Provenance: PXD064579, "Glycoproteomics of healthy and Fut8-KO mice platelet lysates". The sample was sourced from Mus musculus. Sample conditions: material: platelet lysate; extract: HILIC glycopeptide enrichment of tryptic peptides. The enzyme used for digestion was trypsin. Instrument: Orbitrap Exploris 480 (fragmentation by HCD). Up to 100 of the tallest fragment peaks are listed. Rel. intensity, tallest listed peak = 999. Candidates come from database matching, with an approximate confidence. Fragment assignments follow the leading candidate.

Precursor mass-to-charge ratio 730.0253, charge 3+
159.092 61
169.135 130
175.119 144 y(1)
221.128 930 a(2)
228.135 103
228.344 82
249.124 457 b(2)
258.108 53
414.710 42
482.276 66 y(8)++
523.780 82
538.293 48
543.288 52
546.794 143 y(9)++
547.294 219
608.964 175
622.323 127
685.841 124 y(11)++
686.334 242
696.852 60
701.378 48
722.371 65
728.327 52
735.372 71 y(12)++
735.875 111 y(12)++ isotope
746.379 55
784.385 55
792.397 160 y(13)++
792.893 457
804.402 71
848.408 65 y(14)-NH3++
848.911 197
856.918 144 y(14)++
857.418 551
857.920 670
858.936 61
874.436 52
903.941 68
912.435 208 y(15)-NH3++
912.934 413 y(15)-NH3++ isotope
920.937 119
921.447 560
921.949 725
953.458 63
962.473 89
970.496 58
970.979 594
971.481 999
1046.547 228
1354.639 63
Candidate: TFVQENVYDEFVERSVAR - near certain
PTMs: none
Error: -2.5 ppm
Matched intensity: 29%
Cleavages seen: 8 of 17
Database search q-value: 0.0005
Source protein: Aldehyde dehydrogenase, mitochondrial (Aldh2, P47738)
Location: 327-344
Protein's organism: Mus musculus
Order not fixed by the main ion series: T1-F2, V3-Q4, Y8-D9, F11-A17